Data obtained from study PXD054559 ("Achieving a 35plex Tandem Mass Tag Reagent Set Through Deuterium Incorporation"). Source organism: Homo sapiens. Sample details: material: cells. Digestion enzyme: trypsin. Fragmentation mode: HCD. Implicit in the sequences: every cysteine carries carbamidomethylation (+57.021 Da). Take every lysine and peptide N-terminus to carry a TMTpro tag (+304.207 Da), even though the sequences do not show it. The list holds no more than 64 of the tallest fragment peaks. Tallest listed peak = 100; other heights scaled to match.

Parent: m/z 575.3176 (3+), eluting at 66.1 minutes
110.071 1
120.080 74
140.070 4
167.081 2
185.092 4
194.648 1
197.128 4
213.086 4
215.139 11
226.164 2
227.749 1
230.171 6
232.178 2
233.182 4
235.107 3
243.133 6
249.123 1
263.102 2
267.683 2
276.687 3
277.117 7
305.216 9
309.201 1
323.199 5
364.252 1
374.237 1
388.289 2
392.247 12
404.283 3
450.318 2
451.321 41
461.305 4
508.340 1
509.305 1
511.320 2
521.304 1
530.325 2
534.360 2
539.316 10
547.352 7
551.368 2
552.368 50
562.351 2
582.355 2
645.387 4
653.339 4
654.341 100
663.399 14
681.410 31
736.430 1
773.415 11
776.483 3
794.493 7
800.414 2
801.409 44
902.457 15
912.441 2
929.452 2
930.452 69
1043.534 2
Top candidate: SFDFEIETK
Confidence: confident, 99%
Next best: -
Mods: only the fixed ones
Molecular formula: C67[13C]14H124N12[15N]4O24
Monoisotopic mass: 1722.9325 Da
Mass error: -0.9 ppm
Explained intensity: 87%
Bonds covered: 8 of 8
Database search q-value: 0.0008
Source protein: FACT complex subunit SSRP1 (SSRP1, Q08945)
Residues: 388-396
Organism: Homo sapiens
Order not fixed by the main ion series: none
Matched peaks:
110.071 1 ?
120.080 74 immonium F
140.070 4 ?
167.081 2 ?
185.092 4 ?
194.648 1 ?
197.128 4 ?
213.086 4 ?
215.139 11 int. EI-CO
226.164 2 y1++
227.749 1 ?
230.171 6 ?
232.178 2 ?
233.182 4 ?
235.107 3 int. FD-CO
243.133 6 int. EI
249.123 1 int. FE-CO
263.102 2 int. FD
267.683 2 y2-H2O++
276.687 3 y2++
277.117 7 int. FE
305.216 9 cleaved tag
309.201 1 ?
323.199 5 ?
364.252 1 a1+
374.237 1 ?
388.289 2 ?
392.247 12 b1+
404.283 3 ?
450.318 2 ?
451.321 41 y1+
461.305 4 ?
508.340 1 ?
509.305 1 ?
511.320 2 a2+
521.304 1 b2-H2O+
530.325 2 ?
534.360 2 y2-H2O+
539.316 10 b2+
547.352 7 ?
551.368 2 ?
552.368 50 y2+
562.351 2 ?
582.355 2 ?
645.387 4 ?
653.339 4 ?
654.341 100 b3+
663.399 14 y3-H2O+
681.410 31 y3+
736.430 1 ?
773.415 11 a4+
776.483 3 y4-H2O+
794.493 7 y4+
800.414 2 ?
801.409 44 b4+
902.457 15 a5+
912.441 2 b5-H2O+
929.452 2 ?
930.452 69 b5+
1043.534 2 b6+